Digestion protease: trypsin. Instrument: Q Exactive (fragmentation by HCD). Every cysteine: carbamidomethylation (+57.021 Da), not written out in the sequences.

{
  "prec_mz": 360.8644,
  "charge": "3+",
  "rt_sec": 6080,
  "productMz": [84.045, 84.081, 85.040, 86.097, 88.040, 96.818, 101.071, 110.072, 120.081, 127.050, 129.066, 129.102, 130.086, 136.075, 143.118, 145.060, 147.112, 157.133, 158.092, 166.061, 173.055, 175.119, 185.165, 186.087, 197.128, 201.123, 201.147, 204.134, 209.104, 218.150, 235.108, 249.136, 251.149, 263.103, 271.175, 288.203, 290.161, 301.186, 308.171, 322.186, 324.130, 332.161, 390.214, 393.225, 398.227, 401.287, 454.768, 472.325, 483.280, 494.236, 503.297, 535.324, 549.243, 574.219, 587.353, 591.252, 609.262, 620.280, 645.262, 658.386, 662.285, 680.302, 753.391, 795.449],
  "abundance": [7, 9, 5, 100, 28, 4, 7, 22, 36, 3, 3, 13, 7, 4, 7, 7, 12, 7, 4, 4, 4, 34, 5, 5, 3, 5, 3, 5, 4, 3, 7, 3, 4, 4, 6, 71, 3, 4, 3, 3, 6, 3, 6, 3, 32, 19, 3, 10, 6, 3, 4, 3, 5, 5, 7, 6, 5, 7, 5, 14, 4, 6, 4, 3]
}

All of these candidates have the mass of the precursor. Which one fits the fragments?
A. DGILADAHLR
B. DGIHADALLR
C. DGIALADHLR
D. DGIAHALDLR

B, sequence DGIHADALLR. Per candidate, the matched b and y ions number 7 for A, 15 for B, 7 for C and 9 for D.

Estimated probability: 0.99
Marked peaks:
175.12 y(1)
288.20 y(2)
401.29 y(3)
201.15 y(3) 2+
472.33 y(4)
587.35 y(5)
658.39 y(6)
795.45 y(7)
398.23 y(7) 2+
454.77 y(8) 2+
483.28 y(9) 2+
173.06 b(2)
494.24 b(5)
609.26 b(6)
680.30 b(7)
158.09 y(1)-NH3
271.18 y(2)-NH3
591.25 b(6)-H2O
662.29 b(7)-H2O
88.04 a(1)
145.06 a(2)
209.10 HA internal
251.15 IH internal
308.17 GIH internal
322.19 IHA internal
324.13 HAD internal
86.10 Imm-L/I
110.07 Imm-H